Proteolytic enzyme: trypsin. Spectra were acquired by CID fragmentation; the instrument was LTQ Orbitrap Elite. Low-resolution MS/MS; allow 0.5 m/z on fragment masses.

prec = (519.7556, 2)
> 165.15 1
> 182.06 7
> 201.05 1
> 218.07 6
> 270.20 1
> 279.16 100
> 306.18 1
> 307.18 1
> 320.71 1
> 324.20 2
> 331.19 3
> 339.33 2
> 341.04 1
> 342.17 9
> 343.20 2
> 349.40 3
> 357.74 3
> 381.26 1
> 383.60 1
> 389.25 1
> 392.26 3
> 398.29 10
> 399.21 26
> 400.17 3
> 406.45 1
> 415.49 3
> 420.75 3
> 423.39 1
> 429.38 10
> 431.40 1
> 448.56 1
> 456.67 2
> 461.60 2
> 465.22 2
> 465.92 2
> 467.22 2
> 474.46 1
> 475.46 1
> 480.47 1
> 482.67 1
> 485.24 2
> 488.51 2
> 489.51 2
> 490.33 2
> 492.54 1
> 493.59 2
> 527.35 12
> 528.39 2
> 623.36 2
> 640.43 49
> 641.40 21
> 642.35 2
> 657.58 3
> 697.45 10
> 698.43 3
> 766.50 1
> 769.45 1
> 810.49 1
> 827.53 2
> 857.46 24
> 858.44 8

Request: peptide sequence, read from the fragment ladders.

The precursor is at m/z 519.7556, its charge is 2+, and its neutral mass is 1037.497 Da.

y ions, from the C-terminus, starting at water plus a proton (19.018):
y1 182.06: +163.04 = Y
y2 342.17: +160.11 = C(+57.02)
y3 399.21: +57.04 = G
End of the y ladder to MH+: 639.29 = a gap, not read here

Take a proton (1.007) as the start and read the b series from the N-terminus:
b? 398.29: +397.28 = a gap, not read here
b? 527.35: +129.06 = E
b? 640.43: +113.08 = L/I
b? 697.45: +57.02 = G
b? 857.46: +160.01 = C(+57.02)
The gap from the last b ion to the whole peptide (MH+, less water) is 163.03, which corresponds to Y

Sequence with mass gaps: <397.28>ELGC[+57.0215]Y. Any L could be I.

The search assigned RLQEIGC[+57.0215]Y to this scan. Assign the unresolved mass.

397.28: RLQ, 397.244 by calculation
The peptide's calculated mass is 1037.496 Da.

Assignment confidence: 99%
Peak assignments: 182.06 (y1), 342.17 (y2), 398.29 (b3), 399.21 (y3), 400.17 (y3 M+1), 429.38 (b7 2+), 527.35 (b4), 528.39 (b4 M+1), 640.43 (b5), 697.45 (b6), 698.43 (b6 M+1), 857.46 (b7), 858.44 (b7 M+1)